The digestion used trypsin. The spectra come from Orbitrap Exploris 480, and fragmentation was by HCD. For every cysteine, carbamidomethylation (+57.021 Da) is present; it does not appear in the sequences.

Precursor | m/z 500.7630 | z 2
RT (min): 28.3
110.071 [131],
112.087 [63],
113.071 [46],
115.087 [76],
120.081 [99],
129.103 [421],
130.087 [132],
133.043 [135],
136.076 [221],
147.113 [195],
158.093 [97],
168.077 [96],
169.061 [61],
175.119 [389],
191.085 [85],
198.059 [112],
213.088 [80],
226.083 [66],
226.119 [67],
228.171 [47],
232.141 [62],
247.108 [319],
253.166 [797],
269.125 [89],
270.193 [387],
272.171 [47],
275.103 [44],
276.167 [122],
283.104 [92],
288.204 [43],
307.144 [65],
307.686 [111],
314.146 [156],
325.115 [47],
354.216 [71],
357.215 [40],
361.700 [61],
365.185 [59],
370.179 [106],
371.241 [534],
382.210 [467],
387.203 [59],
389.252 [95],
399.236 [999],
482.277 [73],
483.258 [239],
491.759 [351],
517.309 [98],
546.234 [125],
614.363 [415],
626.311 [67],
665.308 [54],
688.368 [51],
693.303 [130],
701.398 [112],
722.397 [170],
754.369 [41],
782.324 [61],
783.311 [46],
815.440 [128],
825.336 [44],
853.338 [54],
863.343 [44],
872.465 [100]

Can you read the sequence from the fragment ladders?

Given a precursor m/z of 500.7630 and a charge of 2+, the neutral mass equals 999.511 Da.

y series | from C-terminus | start H2O + H+ (19.018):
y1 175.119: +156.101 = R
y2 276.167: +101.048 = T
y3 389.252: +113.085 = L/I
y4 517.309: +128.057 = Q
y5 614.363: +97.054 = P
y6 701.398: +87.035 = S
y7 815.440: +114.042 = N
y8 872.465: +57.025 = G
Subtracting the last y ion from MH+: 128.05 = Q

This spectrum was matched to QGNSPQLTR, which has a computed mass of 999.510 Da. The steps do not tell L from I, so the letters chosen there are not shown by the ladders.

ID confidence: very strong
Assigned peaks: 175.119 [y1]; 276.167 [y2]; 389.252 [y3]; 517.309 [y4]; 614.363 [y5]; 307.686 [y5²⁺]; 701.398 [y6]; 815.440 [y7]; 872.465 [y8]; 371.241 [y3-H2O]; 168.077 [b2-H2O]; 169.061 [b2-NH3]; 283.104 [b3-NH3]; 158.093 [a2]; 491.759 [precursor-H2O²⁺]; 112.087 [immonium R-NH3]